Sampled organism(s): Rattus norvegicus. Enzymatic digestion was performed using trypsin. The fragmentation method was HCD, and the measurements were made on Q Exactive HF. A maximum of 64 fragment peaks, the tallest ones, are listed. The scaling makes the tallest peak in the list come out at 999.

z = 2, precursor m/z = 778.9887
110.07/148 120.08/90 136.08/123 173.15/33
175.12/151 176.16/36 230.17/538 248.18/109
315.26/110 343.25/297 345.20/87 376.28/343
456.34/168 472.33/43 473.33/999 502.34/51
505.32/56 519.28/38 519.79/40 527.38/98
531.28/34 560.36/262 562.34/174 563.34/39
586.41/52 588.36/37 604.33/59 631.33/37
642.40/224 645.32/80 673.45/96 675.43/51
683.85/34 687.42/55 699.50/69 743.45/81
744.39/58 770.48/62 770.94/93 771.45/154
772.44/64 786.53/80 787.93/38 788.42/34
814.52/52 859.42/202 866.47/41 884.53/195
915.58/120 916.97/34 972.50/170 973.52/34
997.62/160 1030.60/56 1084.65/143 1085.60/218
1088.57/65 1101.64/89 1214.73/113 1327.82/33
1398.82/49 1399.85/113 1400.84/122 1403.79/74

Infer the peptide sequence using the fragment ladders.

A precursor at m/z 778.9887 with charge 2+ means a neutral mass of 1555.963 Da.

y fragments, read from the C-terminus, starting with one water and one proton (19.018):
y1 376.28: +357.26 = K(+229.16)
y2 473.33: +97.05 = P
y3 560.36: +87.03 = S
y4 673.45: +113.09 = L/I
y5 786.53: +113.08 = L/I
y6 915.58: +129.05 = E
y7 1030.60: +115.02 = D
y8 1101.64: +71.04 = A
y9 1214.73: +113.09 = L/I
Final y -> MH+: 342.24 = L/I with the terminal +229.16

b series, read from the N-terminus, beginning at a proton (1.007):
b1 343.25: +342.24 = L/I with the terminal +229.16
b2 456.34: +113.09 = L/I
b3 527.38: +71.04 = A
b4 642.40: +115.02 = D
b5 771.45: +129.05 = E
b6 884.53: +113.08 = L/I
b7 997.62: +113.09 = L/I
b8 1084.65: +87.03 = S
Subtract the last b ion from the whole peptide (MH+, less water): 454.31 = a gap that could be K(+229.16) + P

[TMT6plex]-LLADELISPK[TMT6plex] matches; calculated mass 1555.959 Da. The masses do not tell L from I, so that choice is not read from the ladders.

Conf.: 0.99
Peak identities:
230.17,cleaved tag
315.26,a1+
343.25,b1+
376.28,y1+
456.34,b2+
473.33,y2+
527.38,b3+
560.36,y3+
642.40,b4+
673.45,y4+
743.45,a5+
770.48,precursor-NH3++
771.45,b5+
786.53,y5+
884.53,b6+
915.58,y6+
997.62,b7+
1030.60,y7+
1084.65,b8+
1101.64,y8+
1214.73,y9+
Probable second peptide in the scan: [TMT6plex]-DWNVDLIPK[TMT6plex] [z=2] - b2+ 531.28, y3+ 586.41, b3+ 645.32, y4+ 699.50, b4+ 744.39, y5+ 814.52, b5+ 859.42, b6+ 972.50